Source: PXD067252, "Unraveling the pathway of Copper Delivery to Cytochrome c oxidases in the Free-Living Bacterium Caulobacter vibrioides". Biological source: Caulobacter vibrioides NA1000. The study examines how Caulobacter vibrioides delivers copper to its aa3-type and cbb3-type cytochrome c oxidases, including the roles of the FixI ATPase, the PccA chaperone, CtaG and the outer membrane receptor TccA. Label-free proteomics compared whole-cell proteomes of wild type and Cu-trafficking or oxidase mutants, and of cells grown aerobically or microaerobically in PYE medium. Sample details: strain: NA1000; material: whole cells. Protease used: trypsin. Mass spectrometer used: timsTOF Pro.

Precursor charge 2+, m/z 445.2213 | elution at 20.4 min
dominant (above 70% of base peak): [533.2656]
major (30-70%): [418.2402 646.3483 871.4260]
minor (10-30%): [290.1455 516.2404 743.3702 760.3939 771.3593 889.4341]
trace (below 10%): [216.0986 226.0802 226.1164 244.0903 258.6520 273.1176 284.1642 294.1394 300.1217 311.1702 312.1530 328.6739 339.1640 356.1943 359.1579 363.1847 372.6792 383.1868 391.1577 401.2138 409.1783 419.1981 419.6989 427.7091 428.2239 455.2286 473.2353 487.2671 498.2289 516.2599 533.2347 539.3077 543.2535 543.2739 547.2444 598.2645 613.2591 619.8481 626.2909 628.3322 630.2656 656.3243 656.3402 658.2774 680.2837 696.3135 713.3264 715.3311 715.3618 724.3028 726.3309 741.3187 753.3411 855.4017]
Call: ENLDKDR (0.99)
Modified residues: none
Elemental formula: C35H60N12O15
Theoretical neutral mass: 888.4301 Da
Mass error: -2.3 ppm
Matched intensity: 62%
Protein match: Glutamine synthetase (glnA, A0A0H3C9D7)
Residues: 420-426
Organism: Caulobacter vibrioides
Cleavage: one end was not made by the enzyme
Labelled peaks:
  216.0986 a2
  226.0802 b2-18
  244.0903 b2
  273.1176 y2-17
  290.1455 y2
  339.1640 b3-18
  359.1579 int DKD
  401.2138 y3-17
  418.2402 y3
  516.2404 y4-17
  533.2656 y4
  628.3322 y5-18
  646.3483 y5
  715.3311 b6
  743.3702 y6-17
  760.3939 y6
  889.4341 parent